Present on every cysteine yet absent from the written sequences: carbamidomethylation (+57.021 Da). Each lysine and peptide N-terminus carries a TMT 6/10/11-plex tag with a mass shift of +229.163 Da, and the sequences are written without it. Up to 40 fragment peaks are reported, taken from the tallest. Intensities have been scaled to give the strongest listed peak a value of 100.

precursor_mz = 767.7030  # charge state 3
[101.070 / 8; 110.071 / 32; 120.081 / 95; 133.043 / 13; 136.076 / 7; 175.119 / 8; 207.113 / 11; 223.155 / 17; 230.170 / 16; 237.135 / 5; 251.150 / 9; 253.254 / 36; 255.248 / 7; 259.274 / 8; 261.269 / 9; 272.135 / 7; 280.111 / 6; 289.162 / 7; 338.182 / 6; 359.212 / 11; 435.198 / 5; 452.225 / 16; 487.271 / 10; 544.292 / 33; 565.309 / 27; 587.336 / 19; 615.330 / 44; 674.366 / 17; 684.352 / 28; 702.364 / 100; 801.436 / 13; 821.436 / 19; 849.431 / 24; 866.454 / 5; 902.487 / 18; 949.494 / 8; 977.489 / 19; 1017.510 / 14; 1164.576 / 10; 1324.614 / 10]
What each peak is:
- y1 +R, 175.12
- y2 +N, 289.16
- y3 +Y, 452.23
- y4 +I, 565.31
- y6 +VH, 801.44
- y7 +T, 902.49
- y8 +D, 1017.51
- y9 +F, 1164.58
- y10 +C, 1324.61
- b1 +E, 359.21
- b2 +Q, 487.27
- b3 +G, 544.29
- b4 +A, 615.33
- b5 +S, 702.36
- b6 +F, 849.43
- b7 +Q, 977.49
- y2-NH3, 272.14
- y3-NH3, 435.20
- b5-H2O, 684.35
- a4, 587.34
- a5, 674.37
- a6, 821.44
- a7, 949.49
- int(HI-CO), 223.16
- int(VH), 237.14
- int(HI), 251.15
- int(TVH), 338.18
- imm Q, 101.07
- imm H, 110.07
- imm F, 120.08
- imm C(cam), 133.04
- imm Y, 136.08
- cleaved tag, 230.17
Proposed peptide: EQGASFQCFDTVHIYNR
Est. probability: 0.99
Not ruled out: none in contention
Precursor error: +1.1 ppm
Matched intensity: 89%
Bond coverage: 15 of 16
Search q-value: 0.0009
Species: Mytilus galloprovincialis
Observed mass: 2300.087 Da
Stretches of unproven order: V12-H13

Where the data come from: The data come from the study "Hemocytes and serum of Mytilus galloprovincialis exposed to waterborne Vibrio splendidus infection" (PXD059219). The sample analysed here came from Mytilus galloprovincialis. Conditions of this sample: run type: fraction series; material: hemocytes; tmt mix: 5 control and 5 Vibrio splendidus infected pools; fraction: high pH fraction 4. Enzymatic digestion was performed using trypsin. The instrument used was LTQ Orbitrap Elite.